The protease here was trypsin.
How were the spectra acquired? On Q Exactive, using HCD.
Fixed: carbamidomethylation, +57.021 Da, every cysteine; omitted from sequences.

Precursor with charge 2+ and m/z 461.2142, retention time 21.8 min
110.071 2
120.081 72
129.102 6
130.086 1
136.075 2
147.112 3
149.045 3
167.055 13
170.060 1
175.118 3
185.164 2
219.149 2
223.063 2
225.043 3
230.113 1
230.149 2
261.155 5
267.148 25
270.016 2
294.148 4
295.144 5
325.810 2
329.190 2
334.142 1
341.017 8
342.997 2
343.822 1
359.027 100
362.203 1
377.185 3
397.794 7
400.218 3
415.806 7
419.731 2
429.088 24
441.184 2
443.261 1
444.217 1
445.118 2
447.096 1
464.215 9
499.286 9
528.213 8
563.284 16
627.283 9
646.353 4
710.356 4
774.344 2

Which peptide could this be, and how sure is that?
FFVSM(ox)M(ox)K
Match confidence: high, 99%
Also possible: -

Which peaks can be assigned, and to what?
120.081: imm(F) | 267.148: a2 | 563.284: y5-CH4SO | 464.215: y4-CH4SO | 627.283: y5 | 528.213: y4 | 129.102: y1-H2O | 295.144: b2 | 710.356: y6-CH4SO | 294.148: y2 | 147.112: y1 | 377.185: y3-CH4SO | 441.184: y3 | 230.149: y2-CH4SO | 774.344: y6 | 130.086: y1-NH3 | 334.142: internal-VSM(ox)

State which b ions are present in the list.
b2.